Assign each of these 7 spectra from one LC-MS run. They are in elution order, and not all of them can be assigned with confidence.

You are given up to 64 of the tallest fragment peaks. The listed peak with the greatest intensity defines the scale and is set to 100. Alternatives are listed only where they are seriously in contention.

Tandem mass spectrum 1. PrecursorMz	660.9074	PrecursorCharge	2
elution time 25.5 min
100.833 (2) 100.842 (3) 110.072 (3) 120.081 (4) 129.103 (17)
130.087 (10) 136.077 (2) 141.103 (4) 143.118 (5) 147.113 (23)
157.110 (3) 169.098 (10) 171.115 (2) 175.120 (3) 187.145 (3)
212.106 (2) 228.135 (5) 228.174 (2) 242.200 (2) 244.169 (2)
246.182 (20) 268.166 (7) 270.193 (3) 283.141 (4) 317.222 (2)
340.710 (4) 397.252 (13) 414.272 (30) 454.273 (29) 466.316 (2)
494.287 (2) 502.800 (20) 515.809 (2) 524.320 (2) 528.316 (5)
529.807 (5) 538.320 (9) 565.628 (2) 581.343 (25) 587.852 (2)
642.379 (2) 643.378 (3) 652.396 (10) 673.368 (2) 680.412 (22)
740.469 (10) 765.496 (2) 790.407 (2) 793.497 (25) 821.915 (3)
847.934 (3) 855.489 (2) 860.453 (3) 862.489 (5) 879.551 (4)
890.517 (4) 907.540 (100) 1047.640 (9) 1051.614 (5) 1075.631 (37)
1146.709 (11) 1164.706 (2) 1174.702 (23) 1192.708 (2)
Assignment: RLPVDVLNPAVK (99%)
Ions assigned:
100.833 (2)(none) 100.842 (3)(none) 110.072 (3)(none) 120.081 (4)(none) 129.103 (17)(y1-H2O)
130.087 (10)(y1-NH3) 136.077 (2)(none) 141.103 (4)(PA-CO internal) 143.118 (5)(AV-CO internal) 147.113 (23)(y1)
157.110 (3)(none) 169.098 (10)(PA internal) 171.115 (2)(AV internal) 175.120 (3)(none) 187.145 (3)(none)
212.106 (2)(NP internal) 228.135 (5)(LN internal) 228.174 (2)(y2-H2O) 242.200 (2)(a2) 244.169 (2)(none)
246.182 (20)(y2) 268.166 (7)(PAV internal) 270.193 (3)(b2) 283.141 (4)(NPA internal) 317.222 (2)(y3)
340.710 (4)(b6^2+) 397.252 (13)(b7^2+) 414.272 (30)(y4) 454.273 (29)(b8^2+) 466.316 (2)(b4)
494.287 (2)(b9-NH3^2+) 502.800 (20)(b9^2+) 515.809 (2)(none) 524.320 (2)(none) 528.316 (5)(y5)
529.807 (5)(b10-NH3^2+) 538.320 (9)(b10^2+) 565.628 (2)(none) 581.343 (25)(b5) 587.852 (2)(b11^2+)
642.379 (2)(none) 643.378 (3)(none) 652.396 (10)(prec-NH3^2+) 673.368 (2)(none) 680.412 (22)(b6)
740.469 (10)(y7) 765.496 (2)(a7) 790.407 (2)(none) 793.497 (25)(b7) 821.915 (3)(none)
847.934 (3)(none) 855.489 (2)(y8) 860.453 (3)(none) 862.489 (5)(none) 879.551 (4)(a8)
890.517 (4)(b8-NH3) 907.540 (100)(b8) 1047.640 (9)(a10) 1051.614 (5)(y10) 1075.631 (37)(b10)
1146.709 (11)(a11) 1164.706 (2)(y11) 1174.702 (23)(b11) 1192.708 (2)(none)

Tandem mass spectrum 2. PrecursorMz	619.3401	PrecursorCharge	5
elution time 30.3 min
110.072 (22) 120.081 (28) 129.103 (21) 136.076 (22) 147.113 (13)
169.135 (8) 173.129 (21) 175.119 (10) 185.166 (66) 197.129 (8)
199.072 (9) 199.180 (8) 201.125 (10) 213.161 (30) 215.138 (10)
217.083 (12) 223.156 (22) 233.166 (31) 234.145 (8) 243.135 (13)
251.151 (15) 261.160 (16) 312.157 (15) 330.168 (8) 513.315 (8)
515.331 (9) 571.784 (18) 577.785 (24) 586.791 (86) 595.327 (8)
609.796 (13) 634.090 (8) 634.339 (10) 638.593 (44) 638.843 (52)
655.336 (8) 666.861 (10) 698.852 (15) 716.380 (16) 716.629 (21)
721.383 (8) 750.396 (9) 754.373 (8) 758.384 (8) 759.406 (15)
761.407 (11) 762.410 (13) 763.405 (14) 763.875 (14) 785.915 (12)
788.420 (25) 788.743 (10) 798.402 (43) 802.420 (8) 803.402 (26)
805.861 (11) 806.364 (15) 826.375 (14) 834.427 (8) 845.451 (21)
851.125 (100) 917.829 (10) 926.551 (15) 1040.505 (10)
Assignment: VLESIPEELRDKIATEEDVSSIHNLKK (45%) / VIESIPEELRDKIATEEDVSSIHNLKK (45%)
Mass alone cannot separate the I and L versions.
Ions assigned for the leading candidate:
110.072 (22)(immonium H) 120.081 (28)(none) 129.103 (21)(y1-H2O) 136.076 (22)(none) 147.113 (13)(y1)
169.135 (8)(none) 173.129 (21)(none) 175.119 (10)(none) 185.166 (66)(a2) 197.129 (8)(none)
199.072 (9)(none) 199.180 (8)(none) 201.125 (10)(none) 213.161 (30)(b2) 215.138 (10)(none)
217.083 (12)(none) 223.156 (22)(none) 233.166 (31)(none) 234.145 (8)(none) 243.135 (13)(none)
251.151 (15)(none) 261.160 (16)(none) 312.157 (15)(LES-H2O internal) 330.168 (8)(LES internal) 513.315 (8)(y9^2+)
515.331 (9)(none) 571.784 (18)(none) 577.785 (24)(none) 586.791 (86)(none) 595.327 (8)(none)
609.796 (13)(none) 634.090 (8)(none) 634.339 (10)(none) 638.593 (44)(none) 638.843 (52)(none)
655.336 (8)(none) 666.861 (10)(none) 698.852 (15)(none) 716.380 (16)(none) 716.629 (21)(none)
721.383 (8)(none) 750.396 (9)(y13^2+) 754.373 (8)(none) 758.384 (8)(none) 759.406 (15)(none)
761.407 (11)(none) 762.410 (13)(none) 763.405 (14)(none) 763.875 (14)(none) 785.915 (12)(y14^2+)
788.420 (25)(none) 788.743 (10)(none) 798.402 (43)(none) 802.420 (8)(none) 803.402 (26)(none)
805.861 (11)(none) 806.364 (15)(none) 826.375 (14)(none) 834.427 (8)(none) 845.451 (21)(none)
851.125 (100)(y22^3+) 917.829 (10)(y24^3+) 926.551 (15)(y8) 1040.505 (10)(none)

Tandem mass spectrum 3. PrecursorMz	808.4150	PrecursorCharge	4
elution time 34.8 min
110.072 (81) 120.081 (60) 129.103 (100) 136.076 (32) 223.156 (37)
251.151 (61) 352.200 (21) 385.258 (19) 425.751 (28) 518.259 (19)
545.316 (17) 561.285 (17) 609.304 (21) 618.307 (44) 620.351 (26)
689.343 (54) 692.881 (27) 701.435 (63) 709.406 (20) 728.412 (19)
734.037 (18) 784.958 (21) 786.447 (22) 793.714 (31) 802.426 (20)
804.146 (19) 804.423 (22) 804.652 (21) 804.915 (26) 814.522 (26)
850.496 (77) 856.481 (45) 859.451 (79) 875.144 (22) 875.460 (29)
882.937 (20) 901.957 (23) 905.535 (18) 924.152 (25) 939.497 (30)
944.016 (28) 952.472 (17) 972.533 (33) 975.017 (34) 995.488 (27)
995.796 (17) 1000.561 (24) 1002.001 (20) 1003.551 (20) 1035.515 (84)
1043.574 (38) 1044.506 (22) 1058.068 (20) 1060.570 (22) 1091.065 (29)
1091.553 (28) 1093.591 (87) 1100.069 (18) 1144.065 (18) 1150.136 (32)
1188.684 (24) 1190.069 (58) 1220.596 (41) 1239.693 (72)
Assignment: FADKFTSDFEENKKAVEEVAMISTKPLR (60%)
Ions assigned:
110.072 (81)(none) 120.081 (60)(immonium F) 129.103 (100)(none) 136.076 (32)(none) 223.156 (37)(none)
251.151 (61)(none) 352.200 (21)(none) 385.258 (19)(y3) 425.751 (28)(none) 518.259 (19)(none)
545.316 (17)(none) 561.285 (17)(none) 609.304 (21)(b5) 618.307 (44)(none) 620.351 (26)(none)
689.343 (54)(none) 692.881 (27)(none) 701.435 (63)(y6) 709.406 (20)(none) 728.412 (19)(y13-NH3^2+)
734.037 (18)(none) 784.958 (21)(none) 786.447 (22)(none) 793.714 (31)(none) 802.426 (20)(none)
804.146 (19)(prec-NH3^4+) 804.423 (22)(none) 804.652 (21)(none) 804.915 (26)(none) 814.522 (26)(y7)
850.496 (77)(none) 856.481 (45)(none) 859.451 (79)(none) 875.144 (22)(none) 875.460 (29)(none)
882.937 (20)(none) 901.957 (23)(none) 905.535 (18)(none) 924.152 (25)(none) 939.497 (30)(none)
944.016 (28)(none) 952.472 (17)(none) 972.533 (33)(none) 975.017 (34)(none) 995.488 (27)(none)
995.796 (17)(none) 1000.561 (24)(none) 1002.001 (20)(none) 1003.551 (20)(none) 1035.515 (84)(none)
1043.574 (38)(none) 1044.506 (22)(none) 1058.068 (20)(none) 1060.570 (22)(none) 1091.065 (29)(none)
1091.553 (28)(none) 1093.591 (87)(none) 1100.069 (18)(none) 1144.065 (18)(none) 1150.136 (32)(none)
1188.684 (24)(none) 1190.069 (58)(none) 1220.596 (41)(none) 1239.693 (72)(none)

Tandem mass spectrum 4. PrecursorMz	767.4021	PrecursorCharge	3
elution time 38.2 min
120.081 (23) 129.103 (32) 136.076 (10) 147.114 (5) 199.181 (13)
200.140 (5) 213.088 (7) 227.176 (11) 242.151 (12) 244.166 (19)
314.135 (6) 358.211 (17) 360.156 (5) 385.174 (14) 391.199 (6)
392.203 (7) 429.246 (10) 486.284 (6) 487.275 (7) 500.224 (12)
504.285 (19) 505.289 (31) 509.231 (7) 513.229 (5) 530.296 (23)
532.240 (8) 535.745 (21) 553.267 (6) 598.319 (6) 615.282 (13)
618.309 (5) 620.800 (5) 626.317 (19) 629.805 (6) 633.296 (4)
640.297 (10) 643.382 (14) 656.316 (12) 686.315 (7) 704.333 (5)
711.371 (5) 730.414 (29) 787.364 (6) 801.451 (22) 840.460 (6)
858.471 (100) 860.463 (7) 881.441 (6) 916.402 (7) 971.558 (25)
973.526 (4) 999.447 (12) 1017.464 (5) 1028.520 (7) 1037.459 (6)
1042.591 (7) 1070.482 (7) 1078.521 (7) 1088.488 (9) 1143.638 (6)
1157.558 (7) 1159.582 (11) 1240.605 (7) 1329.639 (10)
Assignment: AGIPDTAPASFETALGASLTANPK (99%)
Ions assigned:
120.081 (23)(immonium F) 129.103 (32)(y1-H2O) 136.076 (10)(none) 147.114 (5)(y1) 199.181 (13)(none)
200.140 (5)(none) 213.088 (7)(PD internal) 227.176 (11)(none) 242.151 (12)(b3) 244.166 (19)(y2)
314.135 (6)(PDT internal) 358.211 (17)(y3) 360.156 (5)(none) 385.174 (14)(PDTA internal) 391.199 (6)(none)
392.203 (7)(none) 429.246 (10)(y4) 486.284 (6)(y10^2+) 487.275 (7)(none) 500.224 (12)(none)
504.285 (19)(none) 505.289 (31)(none) 509.231 (7)(none) 513.229 (5)(none) 530.296 (23)(y5)
532.240 (8)(PASFE internal) 535.745 (21)(none) 553.267 (6)(PDTAPA internal) 598.319 (6)(a7) 615.282 (13)(none)
618.309 (5)(none) 620.800 (5)(none) 626.317 (19)(b7) 629.805 (6)(none) 633.296 (4)(none)
640.297 (10)(none) 643.382 (14)(y6) 656.316 (12)(none) 686.315 (7)(none) 704.333 (5)(none)
711.371 (5)(none) 730.414 (29)(y7) 787.364 (6)(none) 801.451 (22)(y8) 840.460 (6)(y9-H2O)
858.471 (100)(y9) 860.463 (7)(none) 881.441 (6)(b10) 916.402 (7)(none) 971.558 (25)(y10)
973.526 (4)(none) 999.447 (12)(none) 1017.464 (5)(none) 1028.520 (7)(none) 1037.459 (6)(none)
1042.591 (7)(y11) 1070.482 (7)(none) 1078.521 (7)(none) 1088.488 (9)(none) 1143.638 (6)(y12)
1157.558 (7)(b12) 1159.582 (11)(none) 1240.605 (7)(none) 1329.639 (10)(b14)

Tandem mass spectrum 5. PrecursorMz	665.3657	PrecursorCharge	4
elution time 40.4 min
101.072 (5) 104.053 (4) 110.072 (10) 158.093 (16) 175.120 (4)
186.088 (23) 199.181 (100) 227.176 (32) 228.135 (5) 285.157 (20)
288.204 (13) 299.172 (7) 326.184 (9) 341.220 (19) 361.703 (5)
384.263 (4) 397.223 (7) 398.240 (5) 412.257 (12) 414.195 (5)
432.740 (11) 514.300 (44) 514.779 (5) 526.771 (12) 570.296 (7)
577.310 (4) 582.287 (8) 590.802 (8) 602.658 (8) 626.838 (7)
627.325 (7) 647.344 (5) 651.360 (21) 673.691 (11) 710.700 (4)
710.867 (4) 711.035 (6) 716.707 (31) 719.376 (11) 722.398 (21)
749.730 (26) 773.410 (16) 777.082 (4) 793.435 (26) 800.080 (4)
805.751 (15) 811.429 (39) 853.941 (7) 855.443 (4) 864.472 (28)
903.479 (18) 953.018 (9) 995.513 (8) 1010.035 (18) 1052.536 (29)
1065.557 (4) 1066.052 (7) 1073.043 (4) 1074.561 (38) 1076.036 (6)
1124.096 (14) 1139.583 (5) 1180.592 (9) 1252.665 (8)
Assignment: LINAVENVVREQLQGMAAAHPELR (99%)
Ions assigned:
101.072 (5)(immonium Q) 104.053 (4)(immonium M) 110.072 (10)(immonium H) 158.093 (16)(y1-NH3) 175.120 (4)(y1)
186.088 (23)(NA internal) 199.181 (100)(a2) 227.176 (32)(b2) 228.135 (5)(IN internal) 285.157 (20)(NAV internal)
288.204 (13)(y2) 299.172 (7)(INA internal) 326.184 (9)(y5^2+) 341.220 (19)(b3) 361.703 (5)(y6^2+)
384.263 (4)(a4) 397.223 (7)(y7^2+) 398.240 (5)(INAV internal) 412.257 (12)(b4) 414.195 (5)(none)
432.740 (11)(y8^2+) 514.300 (44)(y4) 514.779 (5)(none) 526.771 (12)(y10^2+) 570.296 (7)(none)
577.310 (4)(none) 582.287 (8)(y11-NH3^2+) 590.802 (8)(y11^2+) 602.658 (8)(y16^3+) 626.838 (7)(none)
627.325 (7)(none) 647.344 (5)(y12^2+) 651.360 (21)(y5) 673.691 (11)(y18^3+) 710.700 (4)(none)
710.867 (4)(none) 711.035 (6)(none) 716.707 (31)(y19^3+) 719.376 (11)(none) 722.398 (21)(y6)
749.730 (26)(y20^3+) 773.410 (16)(y21^3+) 777.082 (4)(none) 793.435 (26)(y7) 800.080 (4)(none)
805.751 (15)(none) 811.429 (39)(y22^3+) 853.941 (7)(y15^2+) 855.443 (4)(none) 864.472 (28)(y8)
903.479 (18)(y16^2+) 953.018 (9)(y17^2+) 995.513 (8)(y9) 1010.035 (18)(y18^2+) 1052.536 (29)(y10)
1065.557 (4)(y19-H2O^2+) 1066.052 (7)(y19-NH3^2+) 1073.043 (4)(none) 1074.561 (38)(y19^2+) 1076.036 (6)(none)
1124.096 (14)(y20^2+) 1139.583 (5)(none) 1180.592 (9)(y11) 1252.665 (8)(none)

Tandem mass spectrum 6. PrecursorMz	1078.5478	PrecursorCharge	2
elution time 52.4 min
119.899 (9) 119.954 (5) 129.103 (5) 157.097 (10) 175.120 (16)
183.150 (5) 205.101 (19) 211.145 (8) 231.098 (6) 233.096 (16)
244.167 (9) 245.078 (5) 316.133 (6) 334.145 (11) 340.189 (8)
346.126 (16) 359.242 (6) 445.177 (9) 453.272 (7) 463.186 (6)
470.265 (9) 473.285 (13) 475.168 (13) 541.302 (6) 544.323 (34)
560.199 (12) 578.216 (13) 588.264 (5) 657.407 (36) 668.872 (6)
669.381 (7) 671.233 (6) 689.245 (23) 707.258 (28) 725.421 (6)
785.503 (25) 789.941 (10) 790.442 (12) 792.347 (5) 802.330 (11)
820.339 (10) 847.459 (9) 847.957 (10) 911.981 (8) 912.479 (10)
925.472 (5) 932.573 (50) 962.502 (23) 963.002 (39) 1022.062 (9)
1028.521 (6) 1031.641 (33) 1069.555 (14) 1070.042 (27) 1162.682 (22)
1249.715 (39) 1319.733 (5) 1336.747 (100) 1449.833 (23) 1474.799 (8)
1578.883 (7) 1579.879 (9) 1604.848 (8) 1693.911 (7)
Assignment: TMTEDEISSMVFKLANAIR (99%)
Ions assigned:
119.899 (9)(none) 119.954 (5)(none) 129.103 (5)(none) 157.097 (10)(none) 175.120 (16)(y1)
183.150 (5)(none) 205.101 (19)(a2) 211.145 (8)(none) 231.098 (6)(TE internal) 233.096 (16)(b2)
244.167 (9)(none) 245.078 (5)(ED internal) 316.133 (6)(b3-H2O) 334.145 (11)(b3) 340.189 (8)(none)
346.126 (16)(TED internal) 359.242 (6)(y3) 445.177 (9)(b4-H2O) 453.272 (7)(none) 463.186 (6)(b4)
470.265 (9)(none) 473.285 (13)(y4) 475.168 (13)(TEDE internal) 541.302 (6)(none) 544.323 (34)(y5)
560.199 (12)(b5-H2O) 578.216 (13)(b5) 588.264 (5)(none) 657.407 (36)(y6) 668.872 (6)(y12^2+)
669.381 (7)(none) 671.233 (6)(none) 689.245 (23)(b6-H2O) 707.258 (28)(b6) 725.421 (6)(y13^2+)
785.503 (25)(y7) 789.941 (10)(y14^2+) 790.442 (12)(y14^2+ 13C) 792.347 (5)(a7) 802.330 (11)(b7-H2O)
820.339 (10)(b7) 847.459 (9)(y15^2+) 847.957 (10)(y15^2+ 13C) 911.981 (8)(y16^2+) 912.479 (10)(y16^2+ 13C)
925.472 (5)(none) 932.573 (50)(y8) 962.502 (23)(y17^2+) 963.002 (39)(y17^2+ 13C) 1022.062 (9)(none)
1028.521 (6)(none) 1031.641 (33)(y9) 1069.555 (14)(none) 1070.042 (27)(none) 1162.682 (22)(y10)
1249.715 (39)(y11) 1319.733 (5)(none) 1336.747 (100)(y12) 1449.833 (23)(y13) 1474.799 (8)(none)
1578.883 (7)(y14) 1579.879 (9)(y14 13C) 1604.848 (8)(none) 1693.911 (7)(y15)

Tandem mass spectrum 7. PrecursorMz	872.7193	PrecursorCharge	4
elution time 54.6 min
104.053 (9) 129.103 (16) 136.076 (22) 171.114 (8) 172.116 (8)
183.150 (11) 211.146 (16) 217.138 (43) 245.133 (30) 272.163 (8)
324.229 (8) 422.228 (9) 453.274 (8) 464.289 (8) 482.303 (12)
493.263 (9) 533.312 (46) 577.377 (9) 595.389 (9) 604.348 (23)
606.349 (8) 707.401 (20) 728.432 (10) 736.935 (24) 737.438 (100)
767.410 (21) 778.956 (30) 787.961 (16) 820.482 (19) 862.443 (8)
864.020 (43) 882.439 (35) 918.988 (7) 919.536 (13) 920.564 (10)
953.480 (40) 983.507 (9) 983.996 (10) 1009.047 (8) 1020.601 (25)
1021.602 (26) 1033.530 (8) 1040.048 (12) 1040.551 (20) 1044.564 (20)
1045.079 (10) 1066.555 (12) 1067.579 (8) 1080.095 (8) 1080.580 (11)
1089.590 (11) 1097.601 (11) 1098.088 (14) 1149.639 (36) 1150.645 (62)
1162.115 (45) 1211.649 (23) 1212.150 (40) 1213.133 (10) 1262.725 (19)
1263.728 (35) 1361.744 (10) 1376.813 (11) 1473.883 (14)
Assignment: MLLSATTSIHDLVTSHPYLIEVLADYAPAFAK (90%)
Ions assigned:
104.053 (9)(immonium M) 129.103 (16)(y1-H2O) 136.076 (22)(immonium Y) 171.114 (8)(none) 172.116 (8)(none)
183.150 (11)(none) 211.146 (16)(none) 217.138 (43)(a2) 245.133 (30)(b2) 272.163 (8)(none)
324.229 (8)(none) 422.228 (9)(none) 453.274 (8)(none) 464.289 (8)(none) 482.303 (12)(none)
493.263 (9)(none) 533.312 (46)(y5) 577.377 (9)(none) 595.389 (9)(none) 604.348 (23)(y6)
606.349 (8)(none) 707.401 (20)(none) 728.432 (10)(none) 736.935 (24)(none) 737.438 (100)(none)
767.410 (21)(y7) 778.956 (30)(none) 787.961 (16)(none) 820.482 (19)(none) 862.443 (8)(none)
864.020 (43)(none) 882.439 (35)(y8) 918.988 (7)(none) 919.536 (13)(none) 920.564 (10)(none)
953.480 (40)(y9) 983.507 (9)(none) 983.996 (10)(none) 1009.047 (8)(none) 1020.601 (25)(none)
1021.602 (26)(none) 1033.530 (8)(none) 1040.048 (12)(none) 1040.551 (20)(none) 1044.564 (20)(y19-H2O^2+)
1045.079 (10)(none) 1066.555 (12)(y10) 1067.579 (8)(none) 1080.095 (8)(none) 1080.580 (11)(none)
1089.590 (11)(none) 1097.601 (11)(b20^2+) 1098.088 (14)(none) 1149.639 (36)(none) 1150.645 (62)(none)
1162.115 (45)(b21^2+) 1211.649 (23)(b22^2+) 1212.150 (40)(b22^2+ 13C) 1213.133 (10)(none) 1262.725 (19)(none)
1263.728 (35)(none) 1361.744 (10)(none) 1376.813 (11)(none) 1473.883 (14)(none)
Probable second peptide in the scan: LGTPLIETVLTIASSTK [z=2] - b2 171.11, b3 272.16, y4 422.23, b5 482.30, y5 493.26, b6 595.39, y6 606.35, y7 707.40, y8 820.48, y10 1020.60, y11 1149.64, y12 1262.73

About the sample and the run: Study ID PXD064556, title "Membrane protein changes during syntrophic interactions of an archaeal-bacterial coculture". The study covers Nitratidesulfovibrio vulgaris str. Hildenborough and Methanococcus maripaludis S2. The sample: material: whole cells; medium: CCMA medium, anaerobic, 37 °C; time: stationary phase. The enzyme used for digestion was trypsin. For these measurements the instrument was Orbitrap Exploris 480 and fragmentation was done by HCD.